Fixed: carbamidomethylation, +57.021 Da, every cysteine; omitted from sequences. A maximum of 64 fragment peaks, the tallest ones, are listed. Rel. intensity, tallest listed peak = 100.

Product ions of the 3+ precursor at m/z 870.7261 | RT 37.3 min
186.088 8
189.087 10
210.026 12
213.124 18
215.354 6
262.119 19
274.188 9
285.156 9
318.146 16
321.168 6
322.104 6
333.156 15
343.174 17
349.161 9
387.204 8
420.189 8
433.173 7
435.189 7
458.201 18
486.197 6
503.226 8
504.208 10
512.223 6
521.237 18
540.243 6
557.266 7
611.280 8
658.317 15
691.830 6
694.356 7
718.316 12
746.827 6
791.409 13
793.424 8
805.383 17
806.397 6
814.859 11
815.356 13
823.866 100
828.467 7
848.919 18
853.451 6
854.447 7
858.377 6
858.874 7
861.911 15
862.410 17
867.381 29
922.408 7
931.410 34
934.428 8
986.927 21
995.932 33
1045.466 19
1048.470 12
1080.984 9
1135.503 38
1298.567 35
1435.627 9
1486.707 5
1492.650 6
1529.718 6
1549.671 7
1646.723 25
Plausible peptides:
#1 TSFNAVEGASPGGHYSNEFTVDN[Ammonia-loss]AR | more likely than not, 70%
Measured neutral mass: 2609.156 Da
Fragment matches:
343.174	y3
458.201	y4
557.266	y5
658.317	y6
805.383	y7
934.428	y8
1048.470	y9
1135.503	y10
1298.567	y11
1435.627	y12
718.316	y12²⁺
1492.650	y13
746.827	y13²⁺
1549.671	y14
1646.723	y15
823.866	y15²⁺
867.381	y16²⁺
931.410	y18²⁺
995.932	y19²⁺
1045.466	y20²⁺
1080.984	y21²⁺
189.087	b2
521.237	b5
540.243	y5-NH3
814.859	y15-H2O²⁺
815.356	y15-NH3²⁺
858.377	y16-H2O²⁺
858.874	y16-NH3²⁺
922.408	y18-H2O²⁺
986.927	y19-H2O²⁺
318.146	b3-H2O
433.173	b4-NH3
503.226	b5-H2O
504.208	b5-NH3
186.088	internal NA
262.119	internal FN
285.156	internal NAV
333.156	internal FNA
349.161	internal PGGH
420.189	internal SFNA
512.223	internal PGGHY

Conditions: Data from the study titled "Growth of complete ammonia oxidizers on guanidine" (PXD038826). Organism of origin: Candidatus Nitrospira inopinata. The peptides result from digestion with trypsin. Acquired on Q Exactive HF with HCD.